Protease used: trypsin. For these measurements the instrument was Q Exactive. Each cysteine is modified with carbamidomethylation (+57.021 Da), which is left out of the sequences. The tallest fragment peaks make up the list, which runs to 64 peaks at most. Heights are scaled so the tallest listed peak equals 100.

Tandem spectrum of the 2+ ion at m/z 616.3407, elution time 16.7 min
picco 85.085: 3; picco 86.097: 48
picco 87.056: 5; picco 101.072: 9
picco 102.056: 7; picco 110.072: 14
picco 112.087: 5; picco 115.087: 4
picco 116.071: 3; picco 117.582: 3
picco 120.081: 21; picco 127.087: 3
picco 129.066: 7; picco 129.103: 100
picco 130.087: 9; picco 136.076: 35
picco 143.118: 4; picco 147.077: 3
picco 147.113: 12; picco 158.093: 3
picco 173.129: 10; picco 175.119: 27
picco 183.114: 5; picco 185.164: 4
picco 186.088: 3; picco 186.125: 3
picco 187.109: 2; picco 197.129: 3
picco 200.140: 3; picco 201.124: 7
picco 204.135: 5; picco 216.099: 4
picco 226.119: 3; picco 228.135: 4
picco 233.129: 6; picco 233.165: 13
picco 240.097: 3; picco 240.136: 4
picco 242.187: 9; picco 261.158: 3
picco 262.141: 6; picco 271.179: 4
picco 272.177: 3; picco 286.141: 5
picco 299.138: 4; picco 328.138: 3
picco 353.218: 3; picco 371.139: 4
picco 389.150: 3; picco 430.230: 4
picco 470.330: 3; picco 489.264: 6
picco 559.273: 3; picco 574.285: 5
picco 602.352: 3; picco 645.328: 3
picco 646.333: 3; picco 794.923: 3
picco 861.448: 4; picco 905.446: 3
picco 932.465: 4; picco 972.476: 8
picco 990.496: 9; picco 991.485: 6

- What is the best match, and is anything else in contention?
  1. LKEMQLNLDK, probability 0.99

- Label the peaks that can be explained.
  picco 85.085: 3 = none; picco 86.097: 48 = imm L/I
picco 87.056: 5 = imm N; picco 101.072: 9 = imm Q
picco 102.056: 7 = imm E; picco 110.072: 14 = none
picco 112.087: 5 = none; picco 115.087: 4 = none
picco 116.071: 3 = none; picco 117.582: 3 = none
picco 120.081: 21 = none; picco 127.087: 3 = none
picco 129.066: 7 = none; picco 129.103: 100 = y1-18
picco 130.087: 9 = y1-17; picco 136.076: 35 = none
picco 143.118: 4 = none; picco 147.077: 3 = none
picco 147.113: 12 = y1; picco 158.093: 3 = none
picco 173.129: 10 = none; picco 175.119: 27 = none
picco 183.114: 5 = none; picco 185.164: 4 = none
picco 186.088: 3 = none; picco 186.125: 3 = none
picco 187.109: 2 = none; picco 197.129: 3 = none
picco 200.140: 3 = none; picco 201.124: 7 = none
picco 204.135: 5 = none; picco 216.099: 4 = none
picco 226.119: 3 = none; picco 228.135: 4 = none
picco 233.129: 6 = none; picco 233.165: 13 = none
picco 240.097: 3 = none; picco 240.136: 4 = none
picco 242.187: 9 = b2; picco 261.158: 3 = none
picco 262.141: 6 = y2; picco 271.179: 4 = none
picco 272.177: 3 = none; picco 286.141: 5 = none
picco 299.138: 4 = none; picco 328.138: 3 = none
picco 353.218: 3 = b3-18; picco 371.139: 4 = int EMQ-18
picco 389.150: 3 = int EMQ; picco 430.230: 4 = none
picco 470.330: 3 = none; picco 489.264: 6 = y4
picco 559.273: 3 = none; picco 574.285: 5 = none
picco 602.352: 3 = y5; picco 645.328: 3 = none
picco 646.333: 3 = none; picco 794.923: 3 = none
picco 861.448: 4 = y7; picco 905.446: 3 = none
picco 932.465: 4 = none; picco 972.476: 8 = y8-18
picco 990.496: 9 = y8; picco 991.485: 6 = none